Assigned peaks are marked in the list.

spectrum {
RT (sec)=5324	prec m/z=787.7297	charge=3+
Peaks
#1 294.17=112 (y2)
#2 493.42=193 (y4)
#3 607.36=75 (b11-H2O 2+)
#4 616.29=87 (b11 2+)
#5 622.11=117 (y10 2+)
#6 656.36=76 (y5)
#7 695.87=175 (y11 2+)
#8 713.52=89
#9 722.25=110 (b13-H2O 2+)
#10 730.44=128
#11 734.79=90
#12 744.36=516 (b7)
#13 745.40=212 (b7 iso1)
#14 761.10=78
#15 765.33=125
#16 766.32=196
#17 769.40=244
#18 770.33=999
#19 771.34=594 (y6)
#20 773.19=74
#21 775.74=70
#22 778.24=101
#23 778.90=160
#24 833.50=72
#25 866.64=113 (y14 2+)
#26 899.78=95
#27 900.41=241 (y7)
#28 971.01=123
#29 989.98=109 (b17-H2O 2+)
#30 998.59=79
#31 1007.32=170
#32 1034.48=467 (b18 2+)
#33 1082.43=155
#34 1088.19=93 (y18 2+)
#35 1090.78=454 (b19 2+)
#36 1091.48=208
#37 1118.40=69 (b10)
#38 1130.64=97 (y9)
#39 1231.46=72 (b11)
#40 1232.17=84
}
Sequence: SVNESLNNLFITEEDYQALR[Label:13C(6)]
Confidence in the match: near certain, 99%
Modified residues: a heavy SILAC label on R20
Formula: C96[13C]6H159N27O37
Theoretical neutral mass: 2360.1591 Da
Error: +3.4 ppm
Backbone bonds with an ion: 12 of 19
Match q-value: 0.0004

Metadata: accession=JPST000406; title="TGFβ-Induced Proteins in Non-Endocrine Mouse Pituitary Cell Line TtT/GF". Taxonomy: Mus musculus. The sample: strain: TtT/GF; material: cultured cells; silac mix: vehicle (light) and TGFβ (heavy); fraction: fraction 2. Proteolysis was carried out with trypsin. Which instrument? LTQ Orbitrap. Low-resolution MS/MS; allow 0.5 m/z on fragment masses.